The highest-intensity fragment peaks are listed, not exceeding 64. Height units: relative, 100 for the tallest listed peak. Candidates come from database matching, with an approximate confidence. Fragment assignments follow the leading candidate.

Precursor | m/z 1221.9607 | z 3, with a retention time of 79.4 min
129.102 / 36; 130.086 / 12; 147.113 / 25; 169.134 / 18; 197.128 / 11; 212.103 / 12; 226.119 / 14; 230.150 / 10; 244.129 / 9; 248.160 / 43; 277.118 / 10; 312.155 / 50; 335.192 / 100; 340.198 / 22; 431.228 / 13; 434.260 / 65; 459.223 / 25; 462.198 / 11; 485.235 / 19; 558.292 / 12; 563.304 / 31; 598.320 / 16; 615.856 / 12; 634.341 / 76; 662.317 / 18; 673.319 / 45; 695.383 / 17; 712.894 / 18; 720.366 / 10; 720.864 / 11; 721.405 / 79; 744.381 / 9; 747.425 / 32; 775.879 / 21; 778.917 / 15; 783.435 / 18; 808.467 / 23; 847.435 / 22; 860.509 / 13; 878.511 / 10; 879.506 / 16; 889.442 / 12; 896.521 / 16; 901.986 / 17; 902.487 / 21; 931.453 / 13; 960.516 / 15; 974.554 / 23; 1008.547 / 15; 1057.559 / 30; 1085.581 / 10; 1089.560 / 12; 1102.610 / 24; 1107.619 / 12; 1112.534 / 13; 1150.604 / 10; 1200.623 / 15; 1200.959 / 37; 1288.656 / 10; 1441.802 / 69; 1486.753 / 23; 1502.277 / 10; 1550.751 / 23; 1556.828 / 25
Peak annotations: 147.113: y1 | 248.160: y2 | 335.192: y3 | 434.260: y4 | 563.304: y5 | 634.341: y6 | 747.425: y7 | 860.509: y8 | 974.554: y9 | 1102.610: y10 | 615.856: y11 2+ | 1441.802: y13 | 721.405: y13 2+ | 1556.828: y14 | 778.917: y14 2+ | 901.986: y16 2+ | 1057.559: y19 2+ | 244.129: b2 | 662.317: b6 | 847.435: b8 | 960.516: b9 | 1089.560: b10 | 1550.751: b14 | 775.879: b14 2+ | 931.453: b17 2+ | 129.102: y1-H2O | 130.086: y1-NH3 | 230.150: y2-H2O | 1085.581: y10-NH3 | 712.894: y13-NH3 2+ | 226.119: b2-H2O | 485.235: b5-CH4SO | 598.320: b6-CH4SO | 783.435: b8-CH4SO | 896.521: b9-CH4SO | 1486.753: b14-CH4SO | 1200.623: precursor-CH4SO 3+ | 169.134: internal PV-CO | 197.128: internal PV | 212.103: internal PN | 277.118: internal EF | 312.155: internal PVD | 340.198: internal PNK | 459.223: internal PVDF | 462.198: internal FEGQ | 558.292: internal PVDFV | 673.319: internal PVDFVD | 695.383: internal PNKQNL | 902.487: y16 2+ iso1 | 1200.959: precursor-CH4SO 3+ iso1
Rank 1: DKGTM[Oxidation]LGKIEFEGQPVDFVDPNKQNLIAEVSTK (very high)
Modifications: oxidation on M5
Formula: C161H259N41O54S
Theoretical neutral mass: 3662.8502 Da
Precursor mass error: +2.8 ppm
Intensity explained: 88%
Organism: Homo sapiens
Measured neutral mass: 3662.860 Da

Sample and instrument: The sample was prepared from Homo sapiens. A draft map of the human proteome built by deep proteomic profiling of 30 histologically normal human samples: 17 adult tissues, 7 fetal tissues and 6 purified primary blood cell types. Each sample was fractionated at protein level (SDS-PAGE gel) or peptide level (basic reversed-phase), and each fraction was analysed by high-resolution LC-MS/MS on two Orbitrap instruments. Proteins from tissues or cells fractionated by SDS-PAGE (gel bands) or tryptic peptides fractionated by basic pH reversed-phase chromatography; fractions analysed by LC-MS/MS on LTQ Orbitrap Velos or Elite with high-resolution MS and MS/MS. Sample conditions: clinical group: histologically normal; time: fetal; material: liver; extract: basic reversed-phase peptide fractionation; method: basic reversed-phase fractionation, LTQ Orbitrap Elite; fraction: 35. Proteins were digested with trypsin. Precursor fragmentation: HCD.